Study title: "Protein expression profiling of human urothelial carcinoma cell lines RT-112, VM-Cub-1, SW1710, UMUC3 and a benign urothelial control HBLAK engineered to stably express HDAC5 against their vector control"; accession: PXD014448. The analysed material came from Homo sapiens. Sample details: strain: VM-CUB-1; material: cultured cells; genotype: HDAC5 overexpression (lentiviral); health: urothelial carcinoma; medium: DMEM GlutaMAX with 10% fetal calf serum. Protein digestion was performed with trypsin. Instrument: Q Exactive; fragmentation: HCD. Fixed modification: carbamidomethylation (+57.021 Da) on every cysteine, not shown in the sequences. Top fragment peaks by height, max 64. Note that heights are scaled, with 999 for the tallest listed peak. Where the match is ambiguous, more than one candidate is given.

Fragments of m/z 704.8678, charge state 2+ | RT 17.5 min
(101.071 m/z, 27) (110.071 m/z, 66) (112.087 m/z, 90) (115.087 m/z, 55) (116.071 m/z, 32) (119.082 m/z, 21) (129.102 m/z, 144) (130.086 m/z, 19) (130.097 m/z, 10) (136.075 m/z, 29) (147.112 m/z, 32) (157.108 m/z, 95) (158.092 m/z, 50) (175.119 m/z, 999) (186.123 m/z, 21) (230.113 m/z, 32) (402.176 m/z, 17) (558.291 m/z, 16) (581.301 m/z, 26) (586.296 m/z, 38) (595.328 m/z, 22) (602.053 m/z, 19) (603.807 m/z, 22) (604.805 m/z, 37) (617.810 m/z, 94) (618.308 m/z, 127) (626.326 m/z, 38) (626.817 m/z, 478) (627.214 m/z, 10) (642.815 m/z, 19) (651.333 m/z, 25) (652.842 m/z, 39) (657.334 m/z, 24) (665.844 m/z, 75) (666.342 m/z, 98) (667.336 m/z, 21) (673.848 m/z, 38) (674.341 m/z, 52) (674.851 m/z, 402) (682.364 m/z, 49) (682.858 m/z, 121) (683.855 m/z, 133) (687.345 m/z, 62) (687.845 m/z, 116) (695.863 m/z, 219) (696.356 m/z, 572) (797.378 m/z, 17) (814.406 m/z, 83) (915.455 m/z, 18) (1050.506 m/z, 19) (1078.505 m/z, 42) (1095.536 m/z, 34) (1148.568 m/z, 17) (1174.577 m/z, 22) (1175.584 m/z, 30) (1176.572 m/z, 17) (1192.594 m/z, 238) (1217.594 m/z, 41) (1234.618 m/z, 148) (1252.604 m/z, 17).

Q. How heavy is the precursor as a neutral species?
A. Subtract 1.00728 from the m/z and multiply the result by 2: 1407.721 Da.

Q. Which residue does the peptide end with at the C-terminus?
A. Arginine, symbol R.

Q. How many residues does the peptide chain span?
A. 11 amino acid residues.

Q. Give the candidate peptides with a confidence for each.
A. RTAQEVETYRR [high]

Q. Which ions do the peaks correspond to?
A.
Q immonium: 101.07
R-NH3 immonium: 112.09
Y immonium: 136.08
y1-H2O+: 157.11
y1-NH3+: 158.09
y1+: 175.12
b5+: 586.30
y4+: 595.33
b10++: 617.81
y10-NH3++: 618.31
y10++: 626.82
prec-H2O++: 695.86
prec-NH3++: 696.36
b7-NH3+: 797.38
b7+: 814.41
b8+: 915.46
b9+: 1078.51
b10-NH3+: 1217.59
b10+: 1234.62